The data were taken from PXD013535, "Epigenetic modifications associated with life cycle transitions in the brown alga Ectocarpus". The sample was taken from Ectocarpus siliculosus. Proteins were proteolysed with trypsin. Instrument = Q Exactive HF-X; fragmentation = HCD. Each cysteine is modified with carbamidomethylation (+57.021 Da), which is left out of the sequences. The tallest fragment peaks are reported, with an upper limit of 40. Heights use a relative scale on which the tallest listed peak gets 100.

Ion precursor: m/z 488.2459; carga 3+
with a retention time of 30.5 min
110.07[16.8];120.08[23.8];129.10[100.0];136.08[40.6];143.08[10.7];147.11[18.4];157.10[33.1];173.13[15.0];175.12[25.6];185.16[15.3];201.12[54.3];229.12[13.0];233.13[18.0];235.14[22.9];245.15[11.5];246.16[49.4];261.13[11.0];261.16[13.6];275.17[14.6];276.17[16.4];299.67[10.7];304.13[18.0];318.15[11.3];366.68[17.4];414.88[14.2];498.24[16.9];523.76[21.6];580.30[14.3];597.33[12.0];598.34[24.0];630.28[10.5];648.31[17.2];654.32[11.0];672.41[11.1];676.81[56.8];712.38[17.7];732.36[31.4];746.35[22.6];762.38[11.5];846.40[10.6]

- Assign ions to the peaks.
  175.12	y1 +R
246.16	y2 +A
498.24	y4 +HD
318.15	y5²⁺ +H
732.36	y6 +P
366.68	y6²⁺
846.40	y7 +N
523.76	y9²⁺ +SL
580.30	y10²⁺ +L
157.10	b2 +GV
304.13	b3 +M[Oxidation]
129.10	a2
201.12	int. LS
233.13	int. M[Oxidation]L-CO
261.13	int. M[Oxidation]L
110.07	immonium H

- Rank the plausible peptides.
  1) GVM[Oxidation]LSLNPHHDAR (very high)